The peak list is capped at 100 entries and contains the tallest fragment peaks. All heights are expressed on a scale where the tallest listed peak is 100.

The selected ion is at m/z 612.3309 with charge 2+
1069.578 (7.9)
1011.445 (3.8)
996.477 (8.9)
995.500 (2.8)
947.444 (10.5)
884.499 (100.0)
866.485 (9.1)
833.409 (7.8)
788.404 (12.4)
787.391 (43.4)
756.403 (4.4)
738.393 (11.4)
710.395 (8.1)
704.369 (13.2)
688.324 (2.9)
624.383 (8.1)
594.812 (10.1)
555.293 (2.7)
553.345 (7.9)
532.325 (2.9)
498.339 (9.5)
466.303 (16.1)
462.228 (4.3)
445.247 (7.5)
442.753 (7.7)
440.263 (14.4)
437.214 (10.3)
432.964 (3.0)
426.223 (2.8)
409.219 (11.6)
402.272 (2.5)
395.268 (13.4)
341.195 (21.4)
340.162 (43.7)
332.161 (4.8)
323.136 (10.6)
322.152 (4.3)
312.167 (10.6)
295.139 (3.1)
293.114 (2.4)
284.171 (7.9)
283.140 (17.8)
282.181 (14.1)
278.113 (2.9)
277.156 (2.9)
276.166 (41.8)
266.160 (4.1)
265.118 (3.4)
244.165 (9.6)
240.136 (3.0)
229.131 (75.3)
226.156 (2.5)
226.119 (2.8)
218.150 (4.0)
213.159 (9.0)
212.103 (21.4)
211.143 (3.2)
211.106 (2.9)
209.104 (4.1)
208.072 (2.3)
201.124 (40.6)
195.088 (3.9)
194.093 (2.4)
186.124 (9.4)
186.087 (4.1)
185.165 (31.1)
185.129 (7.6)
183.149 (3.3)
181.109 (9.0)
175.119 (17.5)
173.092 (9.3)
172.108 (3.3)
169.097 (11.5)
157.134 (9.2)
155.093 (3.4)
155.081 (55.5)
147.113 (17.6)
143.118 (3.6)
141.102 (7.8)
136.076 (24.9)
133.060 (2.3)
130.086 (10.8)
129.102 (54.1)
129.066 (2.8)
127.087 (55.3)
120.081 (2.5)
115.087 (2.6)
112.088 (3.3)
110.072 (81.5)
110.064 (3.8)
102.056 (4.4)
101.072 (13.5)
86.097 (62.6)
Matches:
1) GPGQPYALVGHK: confident, 99%
Modifications: none
Molecular formula: C56H86N16O15
Calculated mass: 1222.6459 Da
Backbone bonds with an ion: 10 of 11
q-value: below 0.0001
Taxon: Myxococcus xanthus
Precursor neutral mass: 1222.647 Da
Identified fragments: 86.097 is immonium L/I, 101.072 is immonium Q, 110.072 is immonium H, 127.087 is a2+, 129.102 is y1-H2O+, 130.086 is y1-NH3+, 136.076 is immonium Y, 147.113 is y1+, 155.081 is b2+, 157.134 is AL-CO internal, 185.129 is AL internal, 185.165 is LV-CO internal, 186.087 is GQ internal, 194.093 is b3-H2O+, 195.088 is GH internal, 212.103 is b3+, 213.159 is LV internal, 226.119 is QP internal, 266.160 is y2-H2O+, 283.140 is PGQ internal, 284.171 is y2+, 312.167 is a4+, 322.152 is b4-H2O+, 323.136 is b4-NH3+, 332.161 is PYA internal, 340.162 is b4+, 341.195 is y3+, 409.219 is a5+, 437.214 is b5+, 440.263 is y4+, 442.753 is y8++, 445.247 is PYAL internal, 553.345 is y5+, 624.383 is y6+, 884.499 is y8+, 1069.578 is y10+

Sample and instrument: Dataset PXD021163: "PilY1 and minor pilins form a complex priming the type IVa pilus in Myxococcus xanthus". The sample was prepared from Myxococcus xanthus DK 1622. Peptides were produced with trypsin as the protease. MS/MS acquired on Q Exactive.